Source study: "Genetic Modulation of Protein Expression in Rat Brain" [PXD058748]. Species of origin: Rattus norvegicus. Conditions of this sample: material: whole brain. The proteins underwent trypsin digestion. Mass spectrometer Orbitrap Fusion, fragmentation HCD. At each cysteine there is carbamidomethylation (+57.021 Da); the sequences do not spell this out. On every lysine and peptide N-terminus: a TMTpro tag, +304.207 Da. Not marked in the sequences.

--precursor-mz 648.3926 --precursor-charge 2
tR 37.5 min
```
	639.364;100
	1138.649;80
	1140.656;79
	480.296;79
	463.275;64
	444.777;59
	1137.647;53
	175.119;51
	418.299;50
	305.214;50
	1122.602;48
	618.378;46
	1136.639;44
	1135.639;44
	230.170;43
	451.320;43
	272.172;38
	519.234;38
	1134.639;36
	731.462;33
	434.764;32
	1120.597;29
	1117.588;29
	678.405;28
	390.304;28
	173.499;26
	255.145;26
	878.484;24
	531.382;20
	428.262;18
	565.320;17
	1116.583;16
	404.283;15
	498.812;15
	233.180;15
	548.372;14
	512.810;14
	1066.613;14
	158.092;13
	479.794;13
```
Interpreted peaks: 158.09 y1-NH3, 175.12 y1, 255.15 y2-NH3, 272.17 y2, 305.21 tag ion, 390.30 a1, 418.30 b1, 428.26 y4, 434.76 b5²⁺, 463.28 b6²⁺, 512.81 b7²⁺, 565.32 y5, 618.38 b3, 678.41 y6, 731.46 b4, 878.48 y8
Putative peptide: LAEIHGVPR 0.99
Elemental formula: C52[13C]7H99N15[15N]2O15 | Calculated mass: 1294.7682 Da | Error: +1.9 ppm | Intensity explained: 36% | Bonds covered: 7 of 8 | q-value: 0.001 | Protein match: Dihydropyrimidinase-related protein 4 (Dpysl4, Q62951) | Measured neutral mass: 1294.771 Da | Order taken from the database: A2-E3